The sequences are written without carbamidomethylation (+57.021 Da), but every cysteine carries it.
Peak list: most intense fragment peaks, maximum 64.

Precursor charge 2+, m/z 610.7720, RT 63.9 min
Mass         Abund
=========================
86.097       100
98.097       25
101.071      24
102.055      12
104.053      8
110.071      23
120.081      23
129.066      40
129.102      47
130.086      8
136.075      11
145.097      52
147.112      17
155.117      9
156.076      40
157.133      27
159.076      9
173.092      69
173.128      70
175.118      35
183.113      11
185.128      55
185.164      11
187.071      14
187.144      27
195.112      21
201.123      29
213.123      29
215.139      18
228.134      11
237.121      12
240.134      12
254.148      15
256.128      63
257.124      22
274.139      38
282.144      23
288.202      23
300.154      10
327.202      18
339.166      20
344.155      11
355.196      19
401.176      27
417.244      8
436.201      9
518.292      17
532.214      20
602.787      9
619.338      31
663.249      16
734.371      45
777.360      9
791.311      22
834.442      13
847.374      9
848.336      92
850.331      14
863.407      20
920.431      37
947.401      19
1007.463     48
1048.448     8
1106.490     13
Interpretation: TATVGGAMMGSTH (99%)
Modifications: none
Elemental formula: C48H81N15O18S2
Calculated mass: 1219.5325 Da
Intensity explained: 33%
Cleavages seen: 10 of 12
Neutral mass: 1219.529 Da
Residues the ladder does not order: T1-A2, G6-A7
Identified fragments:
| m/z | ion |
|---|---|
| 848.336 | y9 |
| 173.092 | b2 |
| 256.128 | b3-H2O |
| 145.097 | a2 |
| 156.076 | y1 |
| 274.139 | b3 |
| 401.176 | y4 |
| 110.071 | Imm-H |
| 791.311 | y8 |
| 257.124 | y2 |
| 532.214 | y5 |
| 355.196 | b4-H2O |
| 947.401 | y10 |
| 663.249 | y6 |
| 344.155 | y3 |
| 104.053 | Imm-M |
| 1048.448 | y11 |

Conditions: The sample derives from Homo sapiens. MS2 fragmentation method: HCD.